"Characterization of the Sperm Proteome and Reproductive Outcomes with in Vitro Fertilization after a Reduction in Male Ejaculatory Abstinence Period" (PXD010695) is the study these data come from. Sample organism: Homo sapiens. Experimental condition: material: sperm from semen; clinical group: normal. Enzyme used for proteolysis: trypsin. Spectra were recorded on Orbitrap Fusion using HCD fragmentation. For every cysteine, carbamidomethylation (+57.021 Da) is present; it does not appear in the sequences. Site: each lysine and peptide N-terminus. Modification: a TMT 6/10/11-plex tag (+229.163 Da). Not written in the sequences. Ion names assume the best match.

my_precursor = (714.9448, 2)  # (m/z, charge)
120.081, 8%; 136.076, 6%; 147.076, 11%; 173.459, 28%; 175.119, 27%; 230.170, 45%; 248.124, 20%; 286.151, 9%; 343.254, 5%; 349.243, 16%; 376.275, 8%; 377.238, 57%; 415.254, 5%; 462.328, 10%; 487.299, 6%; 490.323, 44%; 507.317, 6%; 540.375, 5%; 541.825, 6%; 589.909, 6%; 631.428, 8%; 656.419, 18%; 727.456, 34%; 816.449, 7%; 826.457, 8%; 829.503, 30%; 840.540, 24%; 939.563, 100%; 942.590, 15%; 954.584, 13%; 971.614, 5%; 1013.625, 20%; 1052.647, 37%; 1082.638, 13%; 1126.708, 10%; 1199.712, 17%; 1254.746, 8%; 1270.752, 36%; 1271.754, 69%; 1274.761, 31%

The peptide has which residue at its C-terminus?
Arginine, i.e. R.

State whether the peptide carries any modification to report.
No, there is none to report.

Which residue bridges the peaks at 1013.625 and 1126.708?
The residue mass of leucine or isoleucine (L/I) is 113.084, which matches the gap of 113.083.

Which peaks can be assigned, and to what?
- 939.56: y8
- 377.24: b1
- 230.17: whole tag
- 490.32: b2
- 1052.65: y9
- 829.50: b5
- 175.12: y1
- 1013.63: b7
- 349.24: a1
- 942.59: b6
- 462.33: a2
- 1126.71: b8
- 286.15: y2-NH3
- 120.08: Imm-F
- 487.30: y4

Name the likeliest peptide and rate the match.
FLPEILALQR, 99%

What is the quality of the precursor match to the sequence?
The deviation from the calculated m/z of 714.9424 is +3.3 ppm.

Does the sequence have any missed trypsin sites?
Zero missed sites.

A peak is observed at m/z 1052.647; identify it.
The peak at m/z 1052.647 is y9: the last 9 residues (LPEILALQR), charge 1+.